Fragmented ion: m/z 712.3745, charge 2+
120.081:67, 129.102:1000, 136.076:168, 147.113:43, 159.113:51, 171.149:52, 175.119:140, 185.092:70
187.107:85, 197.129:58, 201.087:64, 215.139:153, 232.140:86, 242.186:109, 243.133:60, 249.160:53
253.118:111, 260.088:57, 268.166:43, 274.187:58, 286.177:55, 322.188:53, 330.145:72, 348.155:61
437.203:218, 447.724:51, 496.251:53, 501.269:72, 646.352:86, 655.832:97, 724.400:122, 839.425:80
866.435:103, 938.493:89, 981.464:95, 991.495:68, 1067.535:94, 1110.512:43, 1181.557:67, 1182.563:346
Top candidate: IKN[Deamidated]EVDSTLTFR
ID confidence: secure
Runners-up: nothing close
PTMs: deamidation on N3; Formula: C62H102N16O22; Error: -0.7 ppm; Intensity explained: 27%; Cleavages seen: 8 of 11; Protein match: Succinate dehydrogenase [ubiquinone] iron-sulfur subunit, mitochondrial (Sdhb, Q9CQA3); Protein positions: 81-92; Protein's organism: Mus musculus; Precursor neutral mass: 1422.734 Da; Order not shown by the fragments: S7-T10
Fragment assignments:
1182.563 y(10)
175.119 y(1)
724.400 y(6)
242.186 b(2)
655.832 y(11)(2+)
1067.535 y(9)
938.493 y(8)
839.425 y(7)
120.081 imm F
322.188 y(2)

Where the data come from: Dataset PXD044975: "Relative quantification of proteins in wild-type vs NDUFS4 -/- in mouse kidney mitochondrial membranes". The sample material stems from Mus musculus. The proteins were cleaved with trypsin. The measurements used Q Exactive HF as the mass spectrometer and HCD for fragmentation.